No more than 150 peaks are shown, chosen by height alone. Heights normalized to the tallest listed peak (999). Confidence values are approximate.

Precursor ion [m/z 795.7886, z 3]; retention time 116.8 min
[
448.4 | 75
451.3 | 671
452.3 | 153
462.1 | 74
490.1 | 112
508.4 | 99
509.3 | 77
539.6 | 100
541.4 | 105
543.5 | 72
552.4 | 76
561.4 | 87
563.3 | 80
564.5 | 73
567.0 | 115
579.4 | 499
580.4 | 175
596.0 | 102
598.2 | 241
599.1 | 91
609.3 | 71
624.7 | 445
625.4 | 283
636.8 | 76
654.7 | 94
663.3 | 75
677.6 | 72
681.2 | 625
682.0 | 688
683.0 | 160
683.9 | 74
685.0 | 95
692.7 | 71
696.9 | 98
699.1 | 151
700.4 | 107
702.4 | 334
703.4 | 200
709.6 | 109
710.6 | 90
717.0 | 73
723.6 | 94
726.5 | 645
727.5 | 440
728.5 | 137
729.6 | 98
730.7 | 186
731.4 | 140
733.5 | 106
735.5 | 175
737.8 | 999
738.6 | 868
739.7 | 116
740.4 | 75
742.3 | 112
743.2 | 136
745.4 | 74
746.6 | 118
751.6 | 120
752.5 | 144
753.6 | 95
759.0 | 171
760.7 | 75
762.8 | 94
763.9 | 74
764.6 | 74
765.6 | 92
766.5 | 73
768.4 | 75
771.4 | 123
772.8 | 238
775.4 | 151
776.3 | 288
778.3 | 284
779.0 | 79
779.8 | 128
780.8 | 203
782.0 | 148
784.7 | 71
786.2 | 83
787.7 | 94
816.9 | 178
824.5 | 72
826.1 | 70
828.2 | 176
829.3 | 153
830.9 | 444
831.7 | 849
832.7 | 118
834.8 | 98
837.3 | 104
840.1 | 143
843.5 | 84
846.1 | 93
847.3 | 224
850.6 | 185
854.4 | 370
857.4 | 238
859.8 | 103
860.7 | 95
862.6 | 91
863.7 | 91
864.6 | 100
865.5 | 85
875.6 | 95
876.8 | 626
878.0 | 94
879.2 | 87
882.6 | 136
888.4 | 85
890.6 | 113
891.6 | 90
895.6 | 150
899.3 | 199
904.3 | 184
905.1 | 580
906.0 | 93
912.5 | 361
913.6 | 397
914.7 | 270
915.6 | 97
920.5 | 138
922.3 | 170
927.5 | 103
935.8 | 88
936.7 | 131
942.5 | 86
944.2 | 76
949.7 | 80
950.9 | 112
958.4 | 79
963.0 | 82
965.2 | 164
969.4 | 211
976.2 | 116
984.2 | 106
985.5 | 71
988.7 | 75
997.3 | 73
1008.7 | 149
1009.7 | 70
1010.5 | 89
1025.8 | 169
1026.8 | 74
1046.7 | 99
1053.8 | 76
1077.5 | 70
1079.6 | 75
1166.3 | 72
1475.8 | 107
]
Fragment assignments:
451.3  y1
579.4  y2
726.5  y3
912.5  y4
1025.8  y5
563.3  b2
864.6  b5
1077.5  b8
539.6  b8(2+)
596.0  b9(2+)
624.7  b10(2+)
681.2  b11(2+)
737.8  b12(2+)
830.9  b13(2+)
452.3  y1 M+1
580.4  y2 M+1
1026.8  y5 M+1
Putative peptide: [TMTpro]-EEMGIGGVLGLLWFQK[TMTpro] (0.90)
Modifications: a TMTpro tag on the N-terminus and a TMTpro tag on K16
Chemical formula: C99[13C]14H179N21[15N]4O28S
Intensity explained: 22%
Bonds covered: 10 of 15
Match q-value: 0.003
Protein: ATP-citrate synthase (ACLY, P53396)
Protein's organism: Homo sapiens
Precursor neutral mass: 2384.344 Da
Residues the ladder does not order: E1-E2, M3-I5, G6-V8

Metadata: Sample: Homo sapiens. The sample: material: retina (macular punch inferior to fovea); mixed in multiplex: post-mortem interval 12 h and 18 h, 7 donors; fraction: high pH fraction 40% acetonitrile. The proteins had been digested by trypsin. Instrument and fragmentation method: Orbitrap Eclipse, CID. Fragments were measured at unit resolution, so match them within 0.5 m/z.